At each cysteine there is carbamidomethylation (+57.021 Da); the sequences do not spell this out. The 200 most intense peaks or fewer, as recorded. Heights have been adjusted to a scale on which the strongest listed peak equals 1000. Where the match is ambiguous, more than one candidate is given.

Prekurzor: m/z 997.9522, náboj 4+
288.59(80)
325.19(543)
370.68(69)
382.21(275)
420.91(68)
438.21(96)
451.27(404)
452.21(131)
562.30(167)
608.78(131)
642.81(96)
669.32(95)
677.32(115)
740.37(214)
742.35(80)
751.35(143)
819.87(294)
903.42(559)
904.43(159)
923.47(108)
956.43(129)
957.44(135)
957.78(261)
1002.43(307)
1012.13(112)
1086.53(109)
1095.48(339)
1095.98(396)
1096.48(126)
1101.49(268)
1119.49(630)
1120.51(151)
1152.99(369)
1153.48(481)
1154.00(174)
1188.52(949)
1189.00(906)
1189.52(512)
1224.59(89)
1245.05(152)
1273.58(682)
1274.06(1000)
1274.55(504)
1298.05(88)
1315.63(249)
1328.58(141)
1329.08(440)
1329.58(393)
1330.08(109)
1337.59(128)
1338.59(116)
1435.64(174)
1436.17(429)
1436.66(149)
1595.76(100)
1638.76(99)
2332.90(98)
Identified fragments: 451.27 is y3 +LYR, 923.47 is y8, 1086.53 is y9 +Y, 751.35 is y12^2 +YDH, 1638.76 is y13 +H, 819.87 is y13^2, 1002.43 is y16^2 +SYD, 1095.48 is y18^2 +SV, 1152.99 is y19^2 +D, 1188.52 is y20^2 +A, 1245.05 is y21^2 +I, 1273.58 is y22^2 +G, 1337.59 is y23^2 +Q, 1435.64 is y25^2 +PV, 957.44 is y25^3, 956.43 is b9, 1119.49 is b10 +Y, 608.78 is b11^2 +P, 1315.63 is b12 +V, 677.32 is y6-NH3, 1328.58 is y23-H2O^2, 1329.08 is y23-NH3^2, 1101.49 is b10-H2O, 742.35 is b14-NH3^2, 1595.76 is b15-H2O, 325.19 is PVQ internal, 382.21 is PVQG internal, 669.32 is PEDKQA internal, 957.78 is y25^3 isotope, 1095.98 is y18^2 isotope, 1096.48 is y18^2 2nd isotope, 1120.51 is b10 isotope, 1329.58 is y23-NH3^2 isotope, 1330.08 is y23-NH3^2 2nd isotope
Sequence: ESPEDKQAAYPVQGIADSVSYDHYDHYTQAGDLYR - 90%
PTMs: none
Molecular formula: C175H250N46O62
Calculated mass: 3987.7824 Da
Precursor error: -0.7 ppm
Explained intensity: 59%
Backbone bonds with an ion: 15 of 34
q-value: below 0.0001
Protein: Vegetative catalase (katA, P26901)
Location: 392-426
Residues the ladder does not order: E1-A9, S18-V19, S20-D22, Y24-H26, T28-D32, L33-R35

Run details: The study's record names Escherichia coli and Bacillus subtilis subsp. subtilis 6051-HGW. Conditions of this sample: strain: ATCC 6051; material: cells; medium: Bacillus minimal medium with glucose; treatment: glucose-2-13C labeling; dose: 0% 13C2 glucose (natural abundance). Digestion was done with trypsin. Instrument: Q Exactive Plus (fragmentation by HCD).